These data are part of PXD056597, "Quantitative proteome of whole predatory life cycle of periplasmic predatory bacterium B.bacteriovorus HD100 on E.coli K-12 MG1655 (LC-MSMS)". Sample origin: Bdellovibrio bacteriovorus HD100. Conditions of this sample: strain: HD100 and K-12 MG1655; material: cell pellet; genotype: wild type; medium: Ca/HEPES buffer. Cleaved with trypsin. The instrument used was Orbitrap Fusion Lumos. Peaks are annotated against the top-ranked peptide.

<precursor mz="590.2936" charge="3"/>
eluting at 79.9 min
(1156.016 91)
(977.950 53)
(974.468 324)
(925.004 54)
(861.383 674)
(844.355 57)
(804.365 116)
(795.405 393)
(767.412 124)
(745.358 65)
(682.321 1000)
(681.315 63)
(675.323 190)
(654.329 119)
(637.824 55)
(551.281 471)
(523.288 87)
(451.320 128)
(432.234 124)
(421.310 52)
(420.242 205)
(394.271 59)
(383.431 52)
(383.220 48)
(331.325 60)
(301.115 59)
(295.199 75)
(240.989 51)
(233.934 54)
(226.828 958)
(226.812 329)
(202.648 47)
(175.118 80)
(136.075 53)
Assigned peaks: 175.118 is y1 +R | 432.234 is y3 +WA | 675.323 is y5 +NE | 804.365 is y6 +E | 861.383 is y7 +G | 974.468 is y8 +L | 420.242 is b1 +[+304.2071]-D | 551.281 is b2 +M | 682.321 is b3 +M | 795.405 is b4 +I | 844.355 is y7-NH3 | 523.288 is a2 | 654.329 is a3 | 767.412 is a4 | 301.115 is int GEN
Best match: [+304.2071]-DMMILGENEWAR
Confidence: firm
Mods: a TMTpro tag on the N-terminus | Chemical formula: C70[13C]7H122N18[15N]2O23S2 | Calculated monoisotopic mass: 1767.8609 Da | Intensity explained: 63% | Bond coverage: 9 of 11 | Species: Bdellovibrio bacteriovorus | Precursor neutral mass: 1767.859 Da | Order taken from the database: N8-E9, W10-A11